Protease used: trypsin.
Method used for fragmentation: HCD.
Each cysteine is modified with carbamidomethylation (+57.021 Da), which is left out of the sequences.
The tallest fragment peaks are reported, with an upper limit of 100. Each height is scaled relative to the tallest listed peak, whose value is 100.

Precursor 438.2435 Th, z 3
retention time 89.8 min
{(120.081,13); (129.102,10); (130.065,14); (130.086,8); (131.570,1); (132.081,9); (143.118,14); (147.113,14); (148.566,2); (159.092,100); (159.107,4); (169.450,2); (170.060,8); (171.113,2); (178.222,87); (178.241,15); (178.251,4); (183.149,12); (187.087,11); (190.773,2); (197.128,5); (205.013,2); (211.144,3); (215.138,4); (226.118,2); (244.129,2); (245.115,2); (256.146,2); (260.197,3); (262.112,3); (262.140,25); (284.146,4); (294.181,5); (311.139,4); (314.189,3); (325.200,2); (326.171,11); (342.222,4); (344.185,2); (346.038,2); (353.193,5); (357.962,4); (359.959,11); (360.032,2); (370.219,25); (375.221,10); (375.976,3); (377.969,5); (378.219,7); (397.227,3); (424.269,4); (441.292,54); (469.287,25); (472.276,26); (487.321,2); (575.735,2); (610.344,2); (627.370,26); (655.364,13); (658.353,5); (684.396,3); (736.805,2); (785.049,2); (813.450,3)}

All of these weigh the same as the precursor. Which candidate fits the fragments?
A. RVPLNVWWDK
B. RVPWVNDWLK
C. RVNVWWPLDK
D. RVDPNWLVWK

Pick C, RVNVWWPLDK. Ion types: b and y; matched: 2 for A, 2 for B, 8 for C and 1 for D.

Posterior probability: 99%
What each peak is: 120.08 -> b_2-NH3^2; 129.10 -> y_1-H2O; 130.09 -> y_1-NH3; 147.11 -> y_1; 159.09 -> immonium W; 183.15 -> int PL-CO; 211.14 -> int PL; 244.13 -> y_2-H2O; 245.12 -> y_2-NH3; 262.14 -> y_2; 326.17 -> int PLD; 342.22 -> a_3; 353.19 -> b_3-NH3; 370.22 -> b_3; 375.22 -> y_3; 441.29 -> a_4; 469.29 -> b_4; 472.28 -> y_4; 627.37 -> a_5; 655.36 -> b_5; 658.35 -> y_5